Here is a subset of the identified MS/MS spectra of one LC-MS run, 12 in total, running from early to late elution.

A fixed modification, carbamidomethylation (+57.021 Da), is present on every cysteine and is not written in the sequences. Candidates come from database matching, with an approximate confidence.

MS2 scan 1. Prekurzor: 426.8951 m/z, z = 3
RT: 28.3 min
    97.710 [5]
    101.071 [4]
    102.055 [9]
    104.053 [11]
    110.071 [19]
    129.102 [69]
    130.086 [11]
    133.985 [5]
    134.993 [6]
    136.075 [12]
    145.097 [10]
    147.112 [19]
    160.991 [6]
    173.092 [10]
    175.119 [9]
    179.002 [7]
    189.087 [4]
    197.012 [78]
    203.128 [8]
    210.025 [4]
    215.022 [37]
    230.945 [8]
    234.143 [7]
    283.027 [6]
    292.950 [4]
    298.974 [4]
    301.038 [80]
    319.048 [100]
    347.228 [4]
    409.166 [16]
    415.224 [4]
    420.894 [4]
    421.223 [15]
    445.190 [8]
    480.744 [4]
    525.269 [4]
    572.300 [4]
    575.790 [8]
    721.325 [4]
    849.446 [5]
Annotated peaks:
imm. E	102.055
imm. M	104.053
y1-H2O	129.102
y1-NH3	130.086
y1	147.112
y2	234.143
y3	347.228
precursor-H2O+++	420.894
precursor-NH3+++	421.223
y8-H2O++	480.744
y9++	525.269
y10++	575.790
y7	849.446
Proposed sequence: KTAEMNEKLSK
Confidence: strong, 90%
Alternatives: none

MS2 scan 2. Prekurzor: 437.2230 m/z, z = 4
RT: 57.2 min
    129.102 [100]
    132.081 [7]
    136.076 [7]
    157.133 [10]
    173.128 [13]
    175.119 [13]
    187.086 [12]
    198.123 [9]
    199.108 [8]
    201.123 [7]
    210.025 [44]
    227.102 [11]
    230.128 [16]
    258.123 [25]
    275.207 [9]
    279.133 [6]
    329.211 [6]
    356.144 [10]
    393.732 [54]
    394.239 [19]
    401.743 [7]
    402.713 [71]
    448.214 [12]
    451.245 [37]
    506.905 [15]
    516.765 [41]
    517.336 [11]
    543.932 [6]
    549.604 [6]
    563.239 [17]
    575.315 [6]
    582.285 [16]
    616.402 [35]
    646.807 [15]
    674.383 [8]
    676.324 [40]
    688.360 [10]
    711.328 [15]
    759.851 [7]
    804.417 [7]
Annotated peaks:
y1	175.119
y5++	329.211
internal PEE	356.144
y6++	393.732
y7++	451.245
y12+++	506.905
y8++	516.765
y13+++	549.604
y9++	582.285
y10++	646.807
y11++	711.328
y12++	759.851
Proposed sequence: VKPEEMMDERPKTR
Confidence: very strong, 99%
Alternatives: none
From protein: Apoptotic chromatin condensation inducer in the nucleus (ACIN1, Q9UKV3)

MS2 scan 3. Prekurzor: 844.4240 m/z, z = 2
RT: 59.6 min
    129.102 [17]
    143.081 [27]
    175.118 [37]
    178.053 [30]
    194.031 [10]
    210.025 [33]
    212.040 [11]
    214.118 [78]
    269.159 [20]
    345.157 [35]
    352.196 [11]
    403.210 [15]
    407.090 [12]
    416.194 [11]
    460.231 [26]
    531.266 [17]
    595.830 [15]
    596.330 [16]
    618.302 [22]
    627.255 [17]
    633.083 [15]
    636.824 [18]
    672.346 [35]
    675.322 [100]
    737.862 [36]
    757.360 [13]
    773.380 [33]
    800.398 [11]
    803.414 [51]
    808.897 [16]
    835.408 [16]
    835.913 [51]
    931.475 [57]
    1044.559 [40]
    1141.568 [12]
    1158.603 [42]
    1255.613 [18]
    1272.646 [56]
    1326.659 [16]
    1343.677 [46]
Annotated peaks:
b2	143.081
y1	175.118
b3	214.118
b4	345.157
y3	403.210
b5	416.194
y4	460.231
y5	531.266
y6	618.302
b7-NH3	627.255
y12++	636.824
y13++	672.346
y7	675.322
y14++	737.862
b8	757.360
y15++	773.380
y8	803.414
y16++	808.897
precursor-H2O++	835.408
precursor-NH3++	835.913
y9	931.475
y10	1044.559
y11-NH3	1141.568
y11	1158.603
y12-NH3	1255.613
y12	1272.646
y13-NH3	1326.659
y13	1343.677
Proposed sequence: AAAMANNLQKGSAGPMR
Confidence: very strong, 99%
Alternatives: none

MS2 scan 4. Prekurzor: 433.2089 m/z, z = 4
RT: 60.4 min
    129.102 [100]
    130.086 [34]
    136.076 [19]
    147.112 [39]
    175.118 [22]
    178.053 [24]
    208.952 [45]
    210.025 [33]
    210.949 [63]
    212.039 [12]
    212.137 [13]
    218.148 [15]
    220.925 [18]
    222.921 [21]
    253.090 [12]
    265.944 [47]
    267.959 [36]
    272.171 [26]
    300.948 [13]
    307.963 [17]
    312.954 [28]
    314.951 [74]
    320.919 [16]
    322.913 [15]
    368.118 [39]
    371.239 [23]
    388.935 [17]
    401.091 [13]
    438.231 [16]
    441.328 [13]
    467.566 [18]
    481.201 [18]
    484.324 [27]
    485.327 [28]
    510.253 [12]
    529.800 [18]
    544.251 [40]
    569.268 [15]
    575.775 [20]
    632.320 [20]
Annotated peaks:
y1-H2O	129.102
y1-NH3	130.086
imm. Y	136.076
y1	147.112
y2	218.148
internal DDH	368.118
y4	438.231
y12+++	467.566
internal DDHL	481.201
y9++	510.253
y14+++	544.251
y5	569.268
y10++	575.775
y11++	632.320
Proposed sequence: VDDHLMGKQHMGYAK
Confidence: very strong, 99%
Alternatives: none

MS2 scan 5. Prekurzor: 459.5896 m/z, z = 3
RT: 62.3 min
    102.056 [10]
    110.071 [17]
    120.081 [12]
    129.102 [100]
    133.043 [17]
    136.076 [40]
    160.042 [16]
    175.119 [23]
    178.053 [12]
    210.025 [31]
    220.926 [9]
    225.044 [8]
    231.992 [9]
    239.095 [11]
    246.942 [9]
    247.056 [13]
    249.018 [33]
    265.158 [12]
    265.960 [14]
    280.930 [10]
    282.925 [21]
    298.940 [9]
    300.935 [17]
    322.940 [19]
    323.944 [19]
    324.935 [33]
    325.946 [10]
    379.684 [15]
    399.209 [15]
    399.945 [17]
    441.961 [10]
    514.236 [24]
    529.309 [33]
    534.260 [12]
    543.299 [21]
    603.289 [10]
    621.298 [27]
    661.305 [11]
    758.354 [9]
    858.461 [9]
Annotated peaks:
imm. E	102.056
imm. Y	136.076
y1	175.119
y4++	265.158
y4	529.309
y9++	543.299
y7	858.461
Proposed sequence: YKLNSELPKER
Confidence: strong, 90%
Alternatives: none
From protein: Laminin subunit alpha-3 (LAMA3, Q16787)

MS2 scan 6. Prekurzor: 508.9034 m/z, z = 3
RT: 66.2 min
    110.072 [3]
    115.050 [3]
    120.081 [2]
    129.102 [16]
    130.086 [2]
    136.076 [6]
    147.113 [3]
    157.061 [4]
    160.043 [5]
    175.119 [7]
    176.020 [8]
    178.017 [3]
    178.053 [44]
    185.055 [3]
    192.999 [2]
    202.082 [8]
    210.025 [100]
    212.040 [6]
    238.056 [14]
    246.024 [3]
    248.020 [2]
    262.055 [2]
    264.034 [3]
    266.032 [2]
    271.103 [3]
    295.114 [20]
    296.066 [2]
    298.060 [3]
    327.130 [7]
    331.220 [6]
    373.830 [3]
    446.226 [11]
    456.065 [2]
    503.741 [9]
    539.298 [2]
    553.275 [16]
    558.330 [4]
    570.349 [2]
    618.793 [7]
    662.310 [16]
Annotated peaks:
y1	175.119
b2-NH3	185.055
b2	202.082
b3-H2O	271.103
y2	331.220
y7++	446.226
y8++	503.741
y9++	553.275
y10++	618.793
y11++	662.310
Proposed sequence: SNSMVDVCSVDRR
Confidence: very strong, 99%
Alternatives: none
From protein: Guanine nucleotide-binding protein-like 3-like protein (GNL3L, Q9NVN8)

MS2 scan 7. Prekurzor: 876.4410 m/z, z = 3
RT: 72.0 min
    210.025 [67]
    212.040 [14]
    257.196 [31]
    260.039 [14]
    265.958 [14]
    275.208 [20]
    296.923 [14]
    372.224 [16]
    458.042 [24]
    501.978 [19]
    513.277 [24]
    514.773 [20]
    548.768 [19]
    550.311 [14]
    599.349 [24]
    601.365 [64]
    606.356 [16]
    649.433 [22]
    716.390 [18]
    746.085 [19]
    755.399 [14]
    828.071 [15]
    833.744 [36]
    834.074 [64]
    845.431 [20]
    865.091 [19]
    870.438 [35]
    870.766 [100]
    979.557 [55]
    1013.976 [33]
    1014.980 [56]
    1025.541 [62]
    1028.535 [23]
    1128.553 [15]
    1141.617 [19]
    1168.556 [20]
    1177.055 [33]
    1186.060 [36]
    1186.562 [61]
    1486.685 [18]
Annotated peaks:
b2	257.196
y2	275.208
b3	372.224
b9++	514.773
y10++	548.768
b5	599.349
y6	601.365
y7	716.390
y22+++	833.744
y22+++ M+1	834.074
y8	845.431
precursor-H2O+++	870.438
precursor-NH3+++	870.766
b17++	1013.976
y18++	1014.980
b9	1028.535
y20++	1128.553
b10	1141.617
b21++	1177.055
y21++	1186.060
y21++ M+1	1186.562
y13	1486.685
Proposed sequence: KKDQVTAQEIFQDNHEDGPTAKK
Confidence: strong, 90%
Alternatives: none
From protein: X-ray repair cross-complementing protein 5 (XRCC5, P13010)

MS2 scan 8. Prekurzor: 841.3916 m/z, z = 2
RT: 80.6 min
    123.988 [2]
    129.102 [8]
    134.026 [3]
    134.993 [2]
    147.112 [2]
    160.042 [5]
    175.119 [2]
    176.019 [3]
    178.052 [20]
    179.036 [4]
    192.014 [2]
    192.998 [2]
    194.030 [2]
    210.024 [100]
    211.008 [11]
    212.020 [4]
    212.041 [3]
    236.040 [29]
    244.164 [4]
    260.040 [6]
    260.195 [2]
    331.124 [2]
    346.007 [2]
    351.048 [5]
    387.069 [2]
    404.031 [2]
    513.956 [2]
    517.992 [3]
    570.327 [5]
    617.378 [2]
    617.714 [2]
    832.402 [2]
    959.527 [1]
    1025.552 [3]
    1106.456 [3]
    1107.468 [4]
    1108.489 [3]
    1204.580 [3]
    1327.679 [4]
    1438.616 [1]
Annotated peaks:
y1-H2O	129.102
y1	147.112
y2	244.164
b3	331.124
y10	1204.580
b12	1438.616
Proposed sequence: DTNFGTNCICRVPK
Confidence: strong, 90%
Alternatives: none

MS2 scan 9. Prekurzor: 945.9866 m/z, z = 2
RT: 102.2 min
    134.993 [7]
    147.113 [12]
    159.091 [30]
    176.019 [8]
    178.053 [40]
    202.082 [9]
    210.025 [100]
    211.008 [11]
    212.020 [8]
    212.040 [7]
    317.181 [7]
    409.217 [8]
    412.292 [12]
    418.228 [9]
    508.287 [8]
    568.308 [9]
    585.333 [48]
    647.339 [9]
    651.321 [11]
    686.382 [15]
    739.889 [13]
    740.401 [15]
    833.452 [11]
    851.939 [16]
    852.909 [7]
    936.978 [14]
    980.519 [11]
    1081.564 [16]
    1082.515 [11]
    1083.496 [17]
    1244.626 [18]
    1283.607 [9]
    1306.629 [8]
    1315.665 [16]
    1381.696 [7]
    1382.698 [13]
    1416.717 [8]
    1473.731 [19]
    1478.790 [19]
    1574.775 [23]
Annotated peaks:
y1	147.113
b3	317.181
b4	418.228
y5-NH3	568.308
y5	585.333
b7	647.339
y6	686.382
y7	833.452
y15++	851.939
precursor-H2O++	936.978
y8	980.519
y9	1081.564
y10	1244.626
b12	1306.629
y11	1315.665
y12	1416.717
y13	1473.731
y14	1574.775
Proposed sequence: STKTGTAYTFFTPNNIK
Confidence: very strong, 99%
Alternatives: none

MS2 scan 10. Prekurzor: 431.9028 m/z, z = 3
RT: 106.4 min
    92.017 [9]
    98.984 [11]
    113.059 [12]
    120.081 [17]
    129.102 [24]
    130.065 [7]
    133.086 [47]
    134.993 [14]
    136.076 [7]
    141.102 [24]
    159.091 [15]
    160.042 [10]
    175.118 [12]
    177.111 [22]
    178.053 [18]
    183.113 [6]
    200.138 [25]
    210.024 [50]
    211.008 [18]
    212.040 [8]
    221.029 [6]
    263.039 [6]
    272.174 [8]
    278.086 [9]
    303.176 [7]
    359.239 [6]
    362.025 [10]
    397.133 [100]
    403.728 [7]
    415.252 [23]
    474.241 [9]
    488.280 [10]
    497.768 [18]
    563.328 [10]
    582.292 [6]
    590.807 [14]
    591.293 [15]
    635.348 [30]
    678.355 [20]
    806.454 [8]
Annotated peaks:
imm. F	120.081
imm. W	159.091
y1	175.118
a2	272.174
y2	303.176
y6++	403.728
y8++	497.768
y4	563.328
y9-NH3++	582.292
y9++	590.807
y5	678.355
y6	806.454
Proposed sequence: IWSTKDFLQR
Confidence: very strong, 99%
Alternatives: none

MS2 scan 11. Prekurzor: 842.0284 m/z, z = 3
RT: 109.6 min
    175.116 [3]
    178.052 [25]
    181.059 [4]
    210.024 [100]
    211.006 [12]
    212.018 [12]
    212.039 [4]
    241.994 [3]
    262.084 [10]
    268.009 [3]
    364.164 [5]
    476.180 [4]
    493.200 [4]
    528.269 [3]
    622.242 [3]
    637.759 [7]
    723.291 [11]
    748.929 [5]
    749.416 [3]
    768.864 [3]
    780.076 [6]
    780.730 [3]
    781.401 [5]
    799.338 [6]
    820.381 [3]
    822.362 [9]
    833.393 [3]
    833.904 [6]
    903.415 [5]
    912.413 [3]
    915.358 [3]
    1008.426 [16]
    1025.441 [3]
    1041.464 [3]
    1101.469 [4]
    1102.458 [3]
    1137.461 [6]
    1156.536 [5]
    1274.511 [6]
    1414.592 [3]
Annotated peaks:
b2	262.084
y3	364.164
b4	476.180
y4	493.200
y5	622.242
b11++	637.759
y6	723.291
b7-NH3	799.338
y7	822.362
b8-NH3	912.413
y9	1008.426
y10	1137.461
b11	1274.511
Proposed sequence: NM(+15.99)VDPKDIDDDLEGEVTEECGK
Confidence: strong, 90%
Alternatives: none

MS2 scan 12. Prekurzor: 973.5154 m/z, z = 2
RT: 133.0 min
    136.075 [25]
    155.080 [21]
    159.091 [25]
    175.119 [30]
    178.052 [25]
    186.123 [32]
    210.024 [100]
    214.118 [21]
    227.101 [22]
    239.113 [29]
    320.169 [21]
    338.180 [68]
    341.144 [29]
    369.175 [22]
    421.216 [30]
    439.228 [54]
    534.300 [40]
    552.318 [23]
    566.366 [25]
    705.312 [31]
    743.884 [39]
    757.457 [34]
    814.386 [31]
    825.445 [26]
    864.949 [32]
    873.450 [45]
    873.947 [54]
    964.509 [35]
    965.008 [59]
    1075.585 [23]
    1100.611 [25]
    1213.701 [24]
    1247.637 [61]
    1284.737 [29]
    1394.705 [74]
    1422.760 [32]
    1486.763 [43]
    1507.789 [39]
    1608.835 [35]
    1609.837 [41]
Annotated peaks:
y1	175.119
internal HT	239.113
b3-H2O	320.169
b3	338.180
b4-H2O	421.216
b4	439.228
b5-H2O	534.300
y15++	873.450
y15++ M+1	873.947
precursor-H2O++	964.509
precursor-H2O++ M+1	965.008
y9	1075.585
y11	1247.637
y12	1394.705
y13	1507.789
y14	1608.835
y14 M+1	1609.837
Proposed sequence: SLHTLFGDELCKVASLR
Confidence: strong, 90%
Alternatives: none
From protein: Albumin (ALB, P02769)

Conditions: The study covers Homo sapiens and Mus musculus. Proteins were proteolysed with trypsin. The mass spectrometer used for acquisition was Q Exactive.